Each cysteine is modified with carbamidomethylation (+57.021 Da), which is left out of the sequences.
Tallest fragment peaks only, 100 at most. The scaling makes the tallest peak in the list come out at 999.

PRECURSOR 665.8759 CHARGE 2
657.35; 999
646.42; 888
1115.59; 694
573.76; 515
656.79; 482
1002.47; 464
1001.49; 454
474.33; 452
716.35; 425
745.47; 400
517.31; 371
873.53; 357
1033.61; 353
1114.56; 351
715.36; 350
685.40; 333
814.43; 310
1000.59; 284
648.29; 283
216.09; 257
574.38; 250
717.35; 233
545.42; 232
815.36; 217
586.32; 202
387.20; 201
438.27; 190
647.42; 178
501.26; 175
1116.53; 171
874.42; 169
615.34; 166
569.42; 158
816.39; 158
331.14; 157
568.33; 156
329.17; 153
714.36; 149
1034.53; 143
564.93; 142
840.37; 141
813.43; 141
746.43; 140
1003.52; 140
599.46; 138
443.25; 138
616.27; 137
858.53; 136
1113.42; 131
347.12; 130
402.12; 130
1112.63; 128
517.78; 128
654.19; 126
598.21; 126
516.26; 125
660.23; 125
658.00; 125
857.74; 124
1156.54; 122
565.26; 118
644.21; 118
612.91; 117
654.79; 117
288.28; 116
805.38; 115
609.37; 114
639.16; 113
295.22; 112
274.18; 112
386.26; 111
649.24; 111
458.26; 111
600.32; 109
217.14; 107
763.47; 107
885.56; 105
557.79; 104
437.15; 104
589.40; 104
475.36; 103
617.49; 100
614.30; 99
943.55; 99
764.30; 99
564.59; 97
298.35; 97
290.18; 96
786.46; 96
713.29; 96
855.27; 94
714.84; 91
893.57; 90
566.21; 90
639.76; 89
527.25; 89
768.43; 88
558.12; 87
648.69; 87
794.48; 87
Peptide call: LALCQVTASVLR (0.99)
Modified residues: only the fixed ones; Theoretical neutral mass: 1329.7439 Da; Mass error: -5.0 ppm; Bond coverage: 10 of 11; Observed mass: 1329.737 Da; Order taken from the database: L11-R12
Ions assigned:
m/z 288.28: y2+ +LR
m/z 387.20: y3+ +V
m/z 474.33: y4+ +S
m/z 545.42: y5+ +A
m/z 646.42: y6+ +T
m/z 745.47: y7+ +V
m/z 873.53: y8+ +Q
m/z 1033.61: y9+ +C
m/z 517.31: y9++
m/z 573.76: y10++ +L
m/z 609.37: y11++ +A
m/z 298.35: b3+ +LAL
m/z 458.26: b4+ +C
m/z 586.32: b5+ +Q
m/z 685.40: b6+ +V
m/z 786.46: b7+ +T
m/z 568.33: b5-H2O+
m/z 768.43: b7-H2O+
m/z 656.79: prec-H2O++
m/z 475.36: y4+ isotope
m/z 647.42: y6+ isotope
m/z 746.43: y7+ isotope
m/z 874.42: y8+ isotope
m/z 1034.53: y9+ isotope

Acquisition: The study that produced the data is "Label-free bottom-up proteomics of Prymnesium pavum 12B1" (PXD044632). Source species: Prymnesium parvum. Sample conditions: strain: 12B1; material: lyophilized cell pellet; extract: tryptic peptides (urea/SDS lysate). Digestion: trypsin. Acquisition: CID on Orbitrap Fusion. The fragment scans are low resolution (about ±0.5 m/z).